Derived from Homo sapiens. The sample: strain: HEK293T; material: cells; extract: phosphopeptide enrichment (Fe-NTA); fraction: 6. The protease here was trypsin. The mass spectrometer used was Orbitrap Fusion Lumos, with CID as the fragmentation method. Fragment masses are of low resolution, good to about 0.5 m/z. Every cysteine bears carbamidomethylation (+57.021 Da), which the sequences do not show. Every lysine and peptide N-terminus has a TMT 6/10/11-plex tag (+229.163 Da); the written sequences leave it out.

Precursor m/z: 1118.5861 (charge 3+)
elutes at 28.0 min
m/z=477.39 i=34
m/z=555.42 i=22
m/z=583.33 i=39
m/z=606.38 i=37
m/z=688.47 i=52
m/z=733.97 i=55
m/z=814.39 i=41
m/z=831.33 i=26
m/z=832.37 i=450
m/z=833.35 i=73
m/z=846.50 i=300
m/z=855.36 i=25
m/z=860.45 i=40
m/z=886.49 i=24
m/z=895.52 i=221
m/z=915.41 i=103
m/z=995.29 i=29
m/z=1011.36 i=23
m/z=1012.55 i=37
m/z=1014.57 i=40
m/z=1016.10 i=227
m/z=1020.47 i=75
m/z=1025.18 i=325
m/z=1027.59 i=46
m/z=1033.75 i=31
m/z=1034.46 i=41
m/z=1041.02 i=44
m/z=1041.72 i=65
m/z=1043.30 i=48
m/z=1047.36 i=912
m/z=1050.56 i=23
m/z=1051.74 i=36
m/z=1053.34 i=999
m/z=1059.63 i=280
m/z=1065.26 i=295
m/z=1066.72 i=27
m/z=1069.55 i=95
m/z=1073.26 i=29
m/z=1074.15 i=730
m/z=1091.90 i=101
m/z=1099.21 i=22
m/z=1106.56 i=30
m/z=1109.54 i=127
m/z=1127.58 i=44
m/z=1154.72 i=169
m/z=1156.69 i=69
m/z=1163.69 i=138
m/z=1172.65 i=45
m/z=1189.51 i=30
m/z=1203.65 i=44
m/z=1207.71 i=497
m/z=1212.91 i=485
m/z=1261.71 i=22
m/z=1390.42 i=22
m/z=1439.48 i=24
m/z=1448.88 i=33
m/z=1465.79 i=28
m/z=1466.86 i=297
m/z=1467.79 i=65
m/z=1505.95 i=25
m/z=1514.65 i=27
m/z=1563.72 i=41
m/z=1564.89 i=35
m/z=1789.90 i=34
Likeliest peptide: TKPTQAAGPSS(ph)PQKPPT(ph)PEETK
Match probability: 85%
Not ruled out: TKPTQAAGPS(ph)SPQKPPT(ph)PEETK (prob. 15%)
Localization is not certain.
Molecular formula: C130[13C]16H243N31[15N]4O49P2 | Mass error: -3.8 ppm | Bond coverage: 8 of 21 | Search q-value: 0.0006 | Protein: DNA repair protein XRCC1 (XRCC1, P18887) | Protein positions: 437-458 | Organism: Homo sapiens | Residues whose order the peaks leave open: T1-K2, P3-Q5, G8-P12, Q13-K14, P15-T17, P18-E19, T21-K22
Labelled peaks, assuming the first: 477.39 [y2 +TK]; 606.38 [y3 +E]; 832.37 [y5 +PE]; 1207.71 [y8 +PPT(ph)]; 688.47 [b2 +TK]; 1014.57 [b5 +PTQ]; 1156.69 [b7 +AA]; 831.33 [b12²⁺]; 1074.15 [b14²⁺ +QK]; 1439.48 [b20²⁺]; 814.39 [y5-H2O]; 915.41 [y6-H3PO4]; 1012.55 [y7-H3PO4]; 1109.54 [y8-H3PO4]; 1189.51 [y8-H2O]; 555.42 [y8-H3PO4²⁺]; 1050.56 [y15-H3PO4²⁺]; 1025.18 [b14-H3PO4²⁺]; 1065.26 [b14-H2O²⁺]; 1212.91 [b17-H3PO4²⁺]; 1390.42 [b20-H3PO4²⁺]; 846.50 [b13-H3PO4²⁺ or y11-H3PO4²⁺]; 895.52 [y11²⁺ or b13²⁺]; 1466.86 [y9-H3PO4 or b11-H3PO4]; 833.35 [y5 iso1]